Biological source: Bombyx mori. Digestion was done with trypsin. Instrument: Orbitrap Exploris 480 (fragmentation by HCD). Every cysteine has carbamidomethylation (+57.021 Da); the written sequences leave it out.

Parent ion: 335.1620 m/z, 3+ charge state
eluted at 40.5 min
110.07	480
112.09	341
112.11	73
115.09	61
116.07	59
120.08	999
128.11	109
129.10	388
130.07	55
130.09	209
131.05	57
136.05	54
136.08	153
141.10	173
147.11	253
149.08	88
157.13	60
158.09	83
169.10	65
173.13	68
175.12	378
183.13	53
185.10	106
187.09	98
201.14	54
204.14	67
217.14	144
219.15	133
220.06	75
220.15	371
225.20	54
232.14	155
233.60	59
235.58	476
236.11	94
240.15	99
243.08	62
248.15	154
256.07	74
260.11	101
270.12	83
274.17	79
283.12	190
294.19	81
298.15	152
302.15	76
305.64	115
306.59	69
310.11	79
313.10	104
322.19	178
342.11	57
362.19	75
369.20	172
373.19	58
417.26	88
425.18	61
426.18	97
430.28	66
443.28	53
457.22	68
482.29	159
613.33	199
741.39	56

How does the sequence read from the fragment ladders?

A neutral mass of 1002.464 Da follows from the precursor at m/z 335.1620 with charge 3+.

y ions read from the C-terminal end; the starting point is water plus a proton (19.018):
y1 175.12: +156.10 = R
y2 232.14: +57.02 = G
y3 369.20: +137.06 = H
y4 482.29: +113.09 = L/I
y5 613.33: +131.04 = M
y6 741.39: +128.06 = Q
Final y -> MH+: 262.08 = a gap that fits D + F, or D + M(+15.99), or M + M (order open)

Partial sequence: {262.08}QMLHGR. Mass does not tell L from I, so L stands for either.

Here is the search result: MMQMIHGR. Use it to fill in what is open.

262.08: MM, 262.081 by calculation
The whole peptide comes to 1002.456 Da, against 1002.464 measured.

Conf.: 99%
Fragment assignments: imm(H) = 110.07, imm(R-NH3) = 112.09, y1-NH3 = 158.09, y1 = 175.12, y3^2 = 185.10, y2 = 232.14, y3 = 369.20, y4 = 482.29, y5 = 613.33, y6 = 741.39